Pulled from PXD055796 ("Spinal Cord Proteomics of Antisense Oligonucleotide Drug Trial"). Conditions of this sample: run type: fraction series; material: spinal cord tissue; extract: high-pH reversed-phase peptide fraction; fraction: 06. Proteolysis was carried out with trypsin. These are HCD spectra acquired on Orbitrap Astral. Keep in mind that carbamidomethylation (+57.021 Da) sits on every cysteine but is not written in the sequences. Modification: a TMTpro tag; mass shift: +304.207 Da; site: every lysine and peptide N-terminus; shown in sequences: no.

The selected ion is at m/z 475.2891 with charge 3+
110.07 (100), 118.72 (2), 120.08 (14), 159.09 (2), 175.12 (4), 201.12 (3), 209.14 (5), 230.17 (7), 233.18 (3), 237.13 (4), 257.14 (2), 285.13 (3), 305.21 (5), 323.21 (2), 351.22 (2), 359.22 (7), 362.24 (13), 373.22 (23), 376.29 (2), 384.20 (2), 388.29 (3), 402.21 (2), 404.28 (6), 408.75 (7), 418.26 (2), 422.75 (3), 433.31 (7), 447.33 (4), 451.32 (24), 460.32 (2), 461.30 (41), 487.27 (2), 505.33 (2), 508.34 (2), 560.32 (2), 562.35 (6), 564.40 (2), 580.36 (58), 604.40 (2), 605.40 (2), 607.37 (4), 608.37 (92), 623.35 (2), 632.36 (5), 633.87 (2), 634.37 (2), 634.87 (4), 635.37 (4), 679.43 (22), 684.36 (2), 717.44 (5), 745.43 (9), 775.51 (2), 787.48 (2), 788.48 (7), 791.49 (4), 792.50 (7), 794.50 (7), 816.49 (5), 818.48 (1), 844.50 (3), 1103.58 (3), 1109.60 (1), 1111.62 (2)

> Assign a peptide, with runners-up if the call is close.
GVFHVEK (confident, 99%)

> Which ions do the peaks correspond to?
110.07 imm(H)
120.08 imm(F)
209.14 int(HV-CO)
237.13 int(HV)
257.14 int(FH-CO)
285.13 int(FH)
305.21 tag ion
362.24 b_1+
373.22 b_4++
384.20 int(VFH)
408.75 y_4++
422.75 b_5++
433.31 a_2+
451.32 y_1+
461.30 b_2+
487.27 b_6++
562.35 y_2-H2O+
580.36 y_2+
608.37 b_3+
679.43 y_3+
717.44 a_4+
745.43 b_4+
816.49 y_4+
844.50 b_5+

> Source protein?
CD44 antigen (CD44, P16070), residues 32 to 38.

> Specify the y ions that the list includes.
y1, y2, y3 and y4.

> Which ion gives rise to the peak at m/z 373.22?
The ion b_4++ accounts for m/z 373.22: the first 4 residues (GVFH), charge 2+.

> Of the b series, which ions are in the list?
b1, b2, b3, b4, b5 and b6.